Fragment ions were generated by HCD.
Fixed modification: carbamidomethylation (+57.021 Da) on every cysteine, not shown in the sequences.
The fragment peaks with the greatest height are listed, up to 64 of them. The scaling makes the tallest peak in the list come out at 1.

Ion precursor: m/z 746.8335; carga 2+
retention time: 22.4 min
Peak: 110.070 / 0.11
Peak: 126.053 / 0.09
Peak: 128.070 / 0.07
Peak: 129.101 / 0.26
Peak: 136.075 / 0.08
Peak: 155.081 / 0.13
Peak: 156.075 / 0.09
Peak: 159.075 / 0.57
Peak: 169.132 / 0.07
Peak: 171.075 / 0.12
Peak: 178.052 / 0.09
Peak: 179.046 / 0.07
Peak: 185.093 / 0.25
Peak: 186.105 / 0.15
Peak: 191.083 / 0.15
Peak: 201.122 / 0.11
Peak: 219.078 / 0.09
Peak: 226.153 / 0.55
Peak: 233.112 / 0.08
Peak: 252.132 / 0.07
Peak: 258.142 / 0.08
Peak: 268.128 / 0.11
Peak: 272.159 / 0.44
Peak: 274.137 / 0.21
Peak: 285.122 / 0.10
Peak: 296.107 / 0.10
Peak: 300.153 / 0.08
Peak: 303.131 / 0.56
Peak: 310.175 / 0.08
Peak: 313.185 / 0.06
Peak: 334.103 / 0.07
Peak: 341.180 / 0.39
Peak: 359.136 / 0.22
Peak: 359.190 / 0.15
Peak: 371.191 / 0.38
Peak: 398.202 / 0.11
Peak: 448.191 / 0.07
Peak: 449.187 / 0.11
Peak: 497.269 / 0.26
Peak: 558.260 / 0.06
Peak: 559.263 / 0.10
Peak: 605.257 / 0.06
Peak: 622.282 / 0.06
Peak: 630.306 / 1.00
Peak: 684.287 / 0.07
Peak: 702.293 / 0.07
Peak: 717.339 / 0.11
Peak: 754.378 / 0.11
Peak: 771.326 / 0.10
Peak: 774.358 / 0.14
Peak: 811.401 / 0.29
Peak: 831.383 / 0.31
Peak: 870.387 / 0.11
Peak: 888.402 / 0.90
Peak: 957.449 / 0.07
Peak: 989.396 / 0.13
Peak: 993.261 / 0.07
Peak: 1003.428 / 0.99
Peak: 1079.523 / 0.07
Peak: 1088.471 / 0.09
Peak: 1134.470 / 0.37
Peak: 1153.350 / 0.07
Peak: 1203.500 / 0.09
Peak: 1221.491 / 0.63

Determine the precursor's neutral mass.
Evaluating 2 × (m/z − 1.00728) gives 1491.652 Da.

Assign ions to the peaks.
630.31 y6
1003.43 y11
888.40 y10
1221.49 y13
159.08 b2
226.15 internal-PK
272.16 b3
341.18 b4-H2O
1134.47 y12
831.38 y9
497.27 internal-PKGDV
185.09 internal-SP
191.08 internal-SM-CO
359.19 b4
774.36 y8
398.20 internal-PKGD
717.34 y7
870.39 y10-H2O
201.12 internal-LS
1203.50 y13-H2O
219.08 internal-SM
233.11 y2
258.14 internal-GLS
334.10 internal-SMD
313.19 internal-SPK
605.26 b6

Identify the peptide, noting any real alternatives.
TGLSMDGGGSPKGDVD 0.99

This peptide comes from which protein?
Sodium/potassium-transporting ATPase subunit gamma (FXYD2, P54710), residues 2 to 17.

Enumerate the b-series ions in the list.
b2, b3, b4 and b6.

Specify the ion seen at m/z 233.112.
At m/z 233.112: y2, corresponding to the last 2 residues (VD), charge 1+.

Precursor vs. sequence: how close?
The expected m/z is 746.8328, making the error +0.9 ppm.